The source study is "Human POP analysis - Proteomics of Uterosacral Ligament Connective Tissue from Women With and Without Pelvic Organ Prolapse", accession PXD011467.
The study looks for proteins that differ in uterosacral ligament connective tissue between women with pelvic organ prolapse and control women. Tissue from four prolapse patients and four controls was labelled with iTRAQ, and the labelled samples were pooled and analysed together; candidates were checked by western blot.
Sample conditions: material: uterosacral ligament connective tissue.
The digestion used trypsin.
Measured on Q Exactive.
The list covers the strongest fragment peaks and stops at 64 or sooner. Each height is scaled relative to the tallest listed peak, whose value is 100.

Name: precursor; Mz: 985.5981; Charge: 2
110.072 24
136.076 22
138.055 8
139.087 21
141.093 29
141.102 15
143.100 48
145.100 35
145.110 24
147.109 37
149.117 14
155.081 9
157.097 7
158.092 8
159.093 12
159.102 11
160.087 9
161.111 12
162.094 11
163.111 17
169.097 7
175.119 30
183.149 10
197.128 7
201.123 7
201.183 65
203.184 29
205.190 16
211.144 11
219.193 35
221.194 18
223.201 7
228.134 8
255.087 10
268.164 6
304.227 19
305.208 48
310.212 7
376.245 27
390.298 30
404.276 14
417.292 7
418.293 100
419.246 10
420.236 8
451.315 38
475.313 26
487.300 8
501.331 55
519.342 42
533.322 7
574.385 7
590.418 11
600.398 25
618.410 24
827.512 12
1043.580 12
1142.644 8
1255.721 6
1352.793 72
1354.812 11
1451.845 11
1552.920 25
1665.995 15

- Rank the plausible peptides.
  {"(+304.21)-ITVPLVSEVQIAQLR": 0.99}

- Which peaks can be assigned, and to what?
  y1-NH3 158.092; y1 175.119; internal-VPL 310.212; a1 390.298; b1 418.293; y4 487.300; b2-H2O 501.331; b2 519.342; a3 590.418; b3-H2O 600.398; b3 618.410; y7 827.512; y9 1043.580; y10 1142.644; y11 1255.721; y12 1352.793; y13 1451.845; y14 1552.920; b13-NH3 1665.995

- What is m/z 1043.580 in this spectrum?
  m/z 1043.580 is due to y9, that is, the last 9 residues (SEVQIAQLR), charge 1+.